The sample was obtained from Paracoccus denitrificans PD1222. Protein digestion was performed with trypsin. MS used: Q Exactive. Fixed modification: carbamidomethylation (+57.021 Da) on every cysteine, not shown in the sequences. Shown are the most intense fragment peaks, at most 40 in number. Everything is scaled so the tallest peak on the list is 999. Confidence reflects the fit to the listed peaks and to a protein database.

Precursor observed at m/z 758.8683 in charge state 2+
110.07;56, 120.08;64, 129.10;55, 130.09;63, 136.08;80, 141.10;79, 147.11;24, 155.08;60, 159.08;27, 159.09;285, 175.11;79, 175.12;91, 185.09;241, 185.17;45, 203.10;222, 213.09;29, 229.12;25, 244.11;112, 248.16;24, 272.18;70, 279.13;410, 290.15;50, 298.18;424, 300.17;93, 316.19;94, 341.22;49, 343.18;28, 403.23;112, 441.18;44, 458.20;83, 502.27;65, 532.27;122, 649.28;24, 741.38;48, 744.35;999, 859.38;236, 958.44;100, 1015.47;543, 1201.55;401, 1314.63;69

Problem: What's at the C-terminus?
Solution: D (aspartate).

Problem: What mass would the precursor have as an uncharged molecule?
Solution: Mass (neutral) 1515.722 Da, computed as (m/z − 1.00728) × 2.

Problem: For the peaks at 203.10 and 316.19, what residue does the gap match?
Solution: The gap is 113.09, which matches leucine or isoleucine (L/I), residue mass 113.08.

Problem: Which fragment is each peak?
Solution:
744.35	y6
1015.47	y9
298.18	b3-H2O
1201.55	y10
159.09	immonium W
185.09	b2-H2O
859.38	y7
203.10	b2
532.27	y4
403.23	y3
244.11	internal WG
958.44	y8
316.19	b3
300.17	internal IW
175.11	a2
272.18	internal IW-CO
1314.63	y11
502.27	b4
290.15	y2
213.09	internal DP
343.18	internal WGV

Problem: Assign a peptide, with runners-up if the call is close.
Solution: TTIWGVDPDEIRD
Probability: 0.99
Alternatives: nothing close